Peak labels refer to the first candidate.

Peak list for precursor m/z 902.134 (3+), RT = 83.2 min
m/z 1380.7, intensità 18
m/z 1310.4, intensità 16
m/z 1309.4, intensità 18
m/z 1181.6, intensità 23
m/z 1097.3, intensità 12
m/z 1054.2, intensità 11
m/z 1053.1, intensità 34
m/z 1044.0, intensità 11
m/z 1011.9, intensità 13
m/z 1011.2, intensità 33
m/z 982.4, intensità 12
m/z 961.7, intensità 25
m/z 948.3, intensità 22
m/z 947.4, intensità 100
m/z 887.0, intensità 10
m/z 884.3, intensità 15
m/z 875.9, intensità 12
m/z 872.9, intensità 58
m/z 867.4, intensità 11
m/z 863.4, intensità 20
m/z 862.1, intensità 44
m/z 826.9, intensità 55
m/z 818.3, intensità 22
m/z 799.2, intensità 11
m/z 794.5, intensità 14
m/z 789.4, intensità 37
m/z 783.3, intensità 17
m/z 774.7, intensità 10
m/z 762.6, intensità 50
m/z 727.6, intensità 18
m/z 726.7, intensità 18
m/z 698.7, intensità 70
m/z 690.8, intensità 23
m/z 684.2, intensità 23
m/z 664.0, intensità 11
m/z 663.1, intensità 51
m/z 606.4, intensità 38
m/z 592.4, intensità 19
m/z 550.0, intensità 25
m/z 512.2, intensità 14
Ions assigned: 512.2 = y4, 684.2 = y6 +GD, 783.3 = y7 +V, 982.4 = y9 +AQ, 1053.1 = y10 +A, 1181.6 = y11 +Q, 1309.4 = y13 +GA, 1380.7 = y14 +A, 690.8 = y14²⁺, 789.4 = b4, 550.0 = b7²⁺ +DHG, 606.4 = b8²⁺ +L, 663.1 = b9²⁺ +L, 698.7 = b10²⁺ +A, 726.7 = b11²⁺ +G, 762.6 = b12²⁺ +A, 826.9 = b13²⁺ +Q, 862.1 = b14²⁺ +A, 961.7 = b16²⁺ +AQ, 1011.2 = b17²⁺ +V, 1097.3 = b19²⁺ +GD, 1054.2 = y10 13C, 1310.4 = y13 13C
Suggested sequence: (tmtpro)-ELLEDHGLLAGAQAAQVGDSYSR, 99%
Chemical formula: C110[13C]7H187N31[15N]2O40; Calculated mass: 2703.3789 Da; Matched intensity: 64%; Bond coverage: 12 of 22; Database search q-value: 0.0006; Order not fixed by the main ion series: E1-E4, D5-G7, A15-Q16, G18-D19, S20-R23

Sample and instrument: Species sampled: Homo sapiens. Sample details: material: cultured cells; health: pancreatic ductal adenocarcinoma (KRAS mutant); extract: total peptides (global proteome); multiplexed conditions: SCH772984 1 uM vs vehicle (DMSO), 1 h and 24 h; fraction: 15. Digestion enzyme: trypsin. Acquired on Orbitrap Fusion Lumos with CID. MS2 resolution: low (0.5 m/z tolerance).